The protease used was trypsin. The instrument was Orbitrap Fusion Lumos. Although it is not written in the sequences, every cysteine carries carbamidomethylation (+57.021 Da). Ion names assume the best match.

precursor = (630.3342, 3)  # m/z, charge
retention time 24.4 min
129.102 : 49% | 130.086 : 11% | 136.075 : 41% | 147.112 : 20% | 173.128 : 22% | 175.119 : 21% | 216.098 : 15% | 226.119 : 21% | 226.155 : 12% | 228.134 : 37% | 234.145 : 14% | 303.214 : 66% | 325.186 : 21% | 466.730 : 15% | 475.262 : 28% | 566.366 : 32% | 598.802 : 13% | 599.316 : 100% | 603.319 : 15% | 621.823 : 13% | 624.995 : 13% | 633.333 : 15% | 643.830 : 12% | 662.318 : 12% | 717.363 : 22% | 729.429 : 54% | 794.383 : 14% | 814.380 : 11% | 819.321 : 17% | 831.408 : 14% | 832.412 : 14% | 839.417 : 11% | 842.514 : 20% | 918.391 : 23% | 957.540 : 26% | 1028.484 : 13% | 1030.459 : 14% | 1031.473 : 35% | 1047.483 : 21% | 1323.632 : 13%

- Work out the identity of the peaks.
  175.12,y1 +R
303.21,y2 +K
475.26,y4 +GD
603.32,y5 +Q
717.36,y6 +N
831.41,y7 +N
466.73,y8^2+ +T
1047.48,y9 +D
1323.63,y11 +YI
662.32,y11^2+
226.16,b2 +KP
566.37,b5 +QVI
729.43,b6 +Y
842.51,b7 +I
957.54,b8 +D
814.38,y7-NH3
1030.46,y9-NH3
216.10,int TN
226.12,int PQ
228.13,int QV
325.19,int PQV
136.08,Y immonium
832.41,y7 M+1

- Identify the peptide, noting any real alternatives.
  KPQVIYIDTNNQGDKR (prob. 99%)